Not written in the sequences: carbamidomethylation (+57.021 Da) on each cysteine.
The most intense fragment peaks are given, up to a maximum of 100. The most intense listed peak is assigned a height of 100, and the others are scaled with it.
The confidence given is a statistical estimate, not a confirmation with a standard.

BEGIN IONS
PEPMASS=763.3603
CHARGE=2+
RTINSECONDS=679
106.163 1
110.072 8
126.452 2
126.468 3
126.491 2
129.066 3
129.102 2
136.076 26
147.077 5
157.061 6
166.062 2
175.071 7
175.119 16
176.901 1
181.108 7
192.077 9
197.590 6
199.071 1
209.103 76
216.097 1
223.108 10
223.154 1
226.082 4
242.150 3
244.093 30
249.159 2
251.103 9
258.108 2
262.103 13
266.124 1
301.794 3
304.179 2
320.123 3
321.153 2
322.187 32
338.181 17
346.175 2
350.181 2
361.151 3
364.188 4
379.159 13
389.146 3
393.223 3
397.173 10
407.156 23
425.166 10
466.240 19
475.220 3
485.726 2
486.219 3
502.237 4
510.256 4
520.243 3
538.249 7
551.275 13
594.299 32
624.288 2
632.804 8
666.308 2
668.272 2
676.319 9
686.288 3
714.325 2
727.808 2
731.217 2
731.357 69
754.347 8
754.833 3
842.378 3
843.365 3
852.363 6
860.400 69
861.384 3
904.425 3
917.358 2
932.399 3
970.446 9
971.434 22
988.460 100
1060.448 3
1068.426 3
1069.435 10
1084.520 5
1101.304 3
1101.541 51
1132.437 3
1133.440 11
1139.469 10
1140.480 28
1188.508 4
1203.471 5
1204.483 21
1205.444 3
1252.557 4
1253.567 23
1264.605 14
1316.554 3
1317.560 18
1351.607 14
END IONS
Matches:
1. SSSYLQEHQQYR, 90%
Monoisotopic mass: 1524.6957 Da
Precursor error: +6.8 ppm
Intensity explained: 63%
Backbone bonds with an ion: 10 of 11
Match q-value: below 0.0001
Neutral mass: 1524.706 Da
Order taken from the database: none
Ion assignments:
175.119: y1+
338.181: y2+
466.240: y3+
594.299: y4+
731.357: y5+
860.400: y6+
988.460: y7+
1101.541: y8+
551.275: y8++
1264.605: y9+
632.804: y9++
676.319: y10++
175.071: b2+
262.103: b3+
425.166: b4+
538.249: b5+
666.308: b6+
321.153: y2-NH3+
714.325: y5-NH3+
970.446: y7-H2O+
971.434: y7-NH3+
485.726: y7-H2O++
486.219: y7-NH3++
1084.520: y8-NH3+
624.288: y9-NH3++
157.061: b2-H2O+
244.093: b3-H2O+
407.156: b4-H2O+
520.243: b5-H2O+
147.077: a2+
397.173: a4+
510.256: a5+
754.347: p-H2O++
223.108: int SY-CO
242.150: int LQ
251.103: int SY
258.108: int QE
266.124: int HQ
346.175: int SYL-H2O
364.188: int SYL
110.072: immonium H
136.076: immonium Y
Apparently also in the isolation window: AHIASEACM(ox)AEYR (2+), giving b2+ 209.103, b3+ 322.187, b4+ 393.223, y9+ 1132.437, y10+ 1203.471, y11+ 1316.554

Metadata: The sample analysed here came from Sordaria macrospora. Proteins were proteolysed with trypsin.